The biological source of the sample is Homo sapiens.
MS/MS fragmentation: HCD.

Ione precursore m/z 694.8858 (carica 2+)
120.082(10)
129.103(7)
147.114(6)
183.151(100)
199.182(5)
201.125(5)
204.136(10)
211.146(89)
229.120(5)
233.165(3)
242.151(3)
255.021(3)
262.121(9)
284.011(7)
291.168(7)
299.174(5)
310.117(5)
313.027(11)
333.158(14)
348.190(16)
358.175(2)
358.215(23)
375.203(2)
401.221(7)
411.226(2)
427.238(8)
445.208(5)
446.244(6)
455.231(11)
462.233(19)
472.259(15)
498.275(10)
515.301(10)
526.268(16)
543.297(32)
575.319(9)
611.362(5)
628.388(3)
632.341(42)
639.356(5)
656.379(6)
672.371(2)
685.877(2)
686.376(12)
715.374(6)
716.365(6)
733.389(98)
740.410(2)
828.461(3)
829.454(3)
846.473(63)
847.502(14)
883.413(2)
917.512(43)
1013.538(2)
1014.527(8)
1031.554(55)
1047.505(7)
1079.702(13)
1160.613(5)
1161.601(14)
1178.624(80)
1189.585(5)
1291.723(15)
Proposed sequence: PLFNAITGLNGSGK
Posterior probability: 99%
Alternatives: none close
Mods: none; Matched intensity: 86%; Backbone bonds with an ion: 12 of 13; Protein match: Structural maintenance of chromosomes protein 2 (SMC2, O95347); Organism: Homo sapiens; Precursor neutral mass: 1387.757 Da
Assignments: {"120.082": "F immonium", "129.103": "y1-18", "147.114": "y1", "183.151": "a2", "204.136": "y2", "211.146": "b2", "262.121": "int. FN", "291.168": "y3", "299.174": "int. NAI", "333.158": "int. FNA", "348.190": "y4", "358.215": "b3", "375.203": "int. LFN", "445.208": "y5-17", "446.244": "int. LFNA", "455.231": "b4-17", "462.233": "y5", "472.259": "b4", "515.301": "a5", "526.268": "b5-17", "543.297": "b5", "575.319": "y6", "628.388": "a6", "632.341": "y7", "639.356": "b6-17", "656.379": "b6", "685.877": "prec-18(2+)", "686.376": "prec-17(2+)", "715.374": "y8-18", "716.365": "y8-17", "733.389": "y8", "740.410": "b7-17", "828.461": "y9-18", "829.454": "y9-17", "846.473": "y9", "917.512": "y10", "1013.538": "y11-18", "1014.527": "y11-17", "1031.554": "y11", "1160.613": "y12-18", "1161.601": "y12-17", "1178.624": "y12"}